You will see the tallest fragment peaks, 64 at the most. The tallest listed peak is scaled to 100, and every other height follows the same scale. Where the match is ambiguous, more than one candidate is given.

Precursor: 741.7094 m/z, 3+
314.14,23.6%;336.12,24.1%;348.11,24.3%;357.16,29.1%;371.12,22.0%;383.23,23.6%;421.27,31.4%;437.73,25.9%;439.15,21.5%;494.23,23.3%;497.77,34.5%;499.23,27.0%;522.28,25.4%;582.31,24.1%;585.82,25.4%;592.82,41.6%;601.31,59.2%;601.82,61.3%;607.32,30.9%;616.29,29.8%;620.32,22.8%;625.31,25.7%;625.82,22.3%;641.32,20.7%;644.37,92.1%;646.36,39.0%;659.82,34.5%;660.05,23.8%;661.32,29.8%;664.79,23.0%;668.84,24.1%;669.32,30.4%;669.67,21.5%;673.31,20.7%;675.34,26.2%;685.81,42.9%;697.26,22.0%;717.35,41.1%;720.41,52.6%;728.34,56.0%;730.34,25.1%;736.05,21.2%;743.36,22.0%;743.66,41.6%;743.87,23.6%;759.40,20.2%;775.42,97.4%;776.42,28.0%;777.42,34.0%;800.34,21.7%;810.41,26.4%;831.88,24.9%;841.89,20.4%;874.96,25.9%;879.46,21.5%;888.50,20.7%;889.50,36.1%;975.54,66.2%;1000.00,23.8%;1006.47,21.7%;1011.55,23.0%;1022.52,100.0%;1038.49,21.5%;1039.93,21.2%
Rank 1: VQHELLMGNPESIMNELIR
Confidence in the match: strong
Mods: none
Precursor mass error: -5.6 ppm
Intensity explained: 33%
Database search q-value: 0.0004
Explained peaks:
- 494.23: b4
- 601.31: y10++
- 601.82: y10++ 13C
- 607.32: b5
- 616.29: b11-NH3++
- 644.37: y5
- 720.41: b6
- 736.05: precursor-NH3+++
- 743.36: y13-H2O++
- 775.42: y6
- 888.50: y7
- 975.54: y8
- 1022.52: b9

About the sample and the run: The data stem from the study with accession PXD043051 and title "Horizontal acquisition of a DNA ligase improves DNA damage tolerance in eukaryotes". Origin (species): Adineta vaga. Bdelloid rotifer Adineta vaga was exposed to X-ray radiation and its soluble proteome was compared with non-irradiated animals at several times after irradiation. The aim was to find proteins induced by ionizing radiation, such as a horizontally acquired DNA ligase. Sample details: material: whole animal soluble protein extract. Proteins were cut into peptides with trypsin. What were the spectra measured on? timsTOF Pro.